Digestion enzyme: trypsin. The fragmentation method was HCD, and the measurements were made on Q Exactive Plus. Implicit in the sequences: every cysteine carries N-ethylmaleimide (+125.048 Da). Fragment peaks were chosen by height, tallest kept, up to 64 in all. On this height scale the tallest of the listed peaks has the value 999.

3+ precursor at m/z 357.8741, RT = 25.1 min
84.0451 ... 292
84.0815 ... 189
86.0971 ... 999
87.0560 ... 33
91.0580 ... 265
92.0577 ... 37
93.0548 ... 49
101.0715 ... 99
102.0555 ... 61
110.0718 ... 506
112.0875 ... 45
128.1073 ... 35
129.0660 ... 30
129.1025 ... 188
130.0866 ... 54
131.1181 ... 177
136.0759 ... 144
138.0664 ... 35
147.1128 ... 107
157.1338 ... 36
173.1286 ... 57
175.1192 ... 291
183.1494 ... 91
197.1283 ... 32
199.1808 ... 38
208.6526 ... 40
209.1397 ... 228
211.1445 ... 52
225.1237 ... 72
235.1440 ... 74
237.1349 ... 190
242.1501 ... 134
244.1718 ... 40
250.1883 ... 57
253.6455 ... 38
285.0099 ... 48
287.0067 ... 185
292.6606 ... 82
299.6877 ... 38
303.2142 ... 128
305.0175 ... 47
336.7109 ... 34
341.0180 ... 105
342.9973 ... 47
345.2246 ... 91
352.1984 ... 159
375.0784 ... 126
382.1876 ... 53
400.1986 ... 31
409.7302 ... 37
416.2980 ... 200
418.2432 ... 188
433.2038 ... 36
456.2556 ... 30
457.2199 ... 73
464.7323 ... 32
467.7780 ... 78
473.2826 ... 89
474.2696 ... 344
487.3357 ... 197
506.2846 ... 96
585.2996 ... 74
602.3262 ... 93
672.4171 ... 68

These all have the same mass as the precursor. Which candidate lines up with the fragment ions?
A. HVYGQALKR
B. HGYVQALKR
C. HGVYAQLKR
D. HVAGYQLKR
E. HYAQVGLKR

Pick A, HVYGQALKR.

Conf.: 99%
Fragment assignments: 86.0971 (L/I immonium); 110.0718 (H immonium); 84.0451 (Q-NH3 immonium); 175.1192 (y_1); 209.1397 (a_2); 416.2980 (y_3); 487.3357 (y_4); 237.1349 (b_2); 84.0815 (K-NH3 immonium); 418.2432 (y_7++); 352.1984 (precursor-NH3+++); 136.0759 (Y immonium); 303.2142 (y_2); 101.0715 (Q immonium); 467.7780 (y_8++); 457.2199 (b_4); 672.4171 (y_6); 382.1876 (b_3-H2O); 112.0875 (R-NH3 immonium); 208.6526 (y_3++); 244.1718 (y_4++); 299.6877 (y_5-NH3++); 409.7302 (y_7-NH3++); 336.7109 (y_6++); 400.1986 (b_3)